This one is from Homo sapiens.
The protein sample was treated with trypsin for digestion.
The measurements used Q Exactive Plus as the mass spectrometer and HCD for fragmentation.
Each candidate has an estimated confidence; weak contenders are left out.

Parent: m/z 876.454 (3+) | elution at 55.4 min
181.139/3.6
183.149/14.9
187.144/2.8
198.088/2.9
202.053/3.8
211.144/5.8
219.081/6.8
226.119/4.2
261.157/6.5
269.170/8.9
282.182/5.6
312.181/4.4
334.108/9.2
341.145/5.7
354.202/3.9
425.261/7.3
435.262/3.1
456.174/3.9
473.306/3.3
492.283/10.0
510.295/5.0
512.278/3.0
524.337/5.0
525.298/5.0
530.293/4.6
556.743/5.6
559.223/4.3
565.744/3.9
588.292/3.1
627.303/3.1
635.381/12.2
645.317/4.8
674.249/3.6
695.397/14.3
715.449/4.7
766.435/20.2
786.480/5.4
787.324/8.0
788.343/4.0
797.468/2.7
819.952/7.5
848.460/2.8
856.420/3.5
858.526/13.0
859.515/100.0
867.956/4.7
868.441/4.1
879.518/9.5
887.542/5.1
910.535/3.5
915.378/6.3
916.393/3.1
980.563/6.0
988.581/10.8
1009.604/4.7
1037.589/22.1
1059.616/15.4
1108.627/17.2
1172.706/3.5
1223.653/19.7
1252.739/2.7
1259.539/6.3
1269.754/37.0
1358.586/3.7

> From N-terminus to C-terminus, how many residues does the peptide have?
It contains 23 residues.

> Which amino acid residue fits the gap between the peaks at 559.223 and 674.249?
Gap 115.026: aspartate (D), residue mass 115.027.

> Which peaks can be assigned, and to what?
b2 = 219.081 | y2 = 261.157 | internal PIA = 282.182 | b3 = 334.108 | internal DPQ = 341.145 | y7-H2O^2 = 435.262 | internal DPQD = 456.174 | y4 = 473.306 | b5 = 559.223 | y11^2 = 635.381 | b6 = 674.249 | y5 = 715.449 | y6 = 786.480 | b7 = 787.324 | y15-NH3^2 = 848.460 | y7 = 887.542 | b8 = 915.378 | y8 = 988.581 | y9 = 1059.616 | y10 = 1172.706 | y11-NH3 = 1252.739 | b11 = 1259.539 | y11 = 1269.754 | b12 = 1358.586

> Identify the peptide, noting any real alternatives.
- AM[+15.9949]DPQDLQNTEVPIATTAK[+114.0429]LVNK (98%)

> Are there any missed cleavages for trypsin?
No.

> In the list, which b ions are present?
b2, b3, b5, b6, b7, b8, b11 and b12.

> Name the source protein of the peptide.
Rab3 GTPase-activating protein non-catalytic subunit (RAB3GAP2, Q9H2M9), residues 1341 to 1363.

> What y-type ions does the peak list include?
y2, y4, y5, y6, y7, y8, y9, y10 and y11.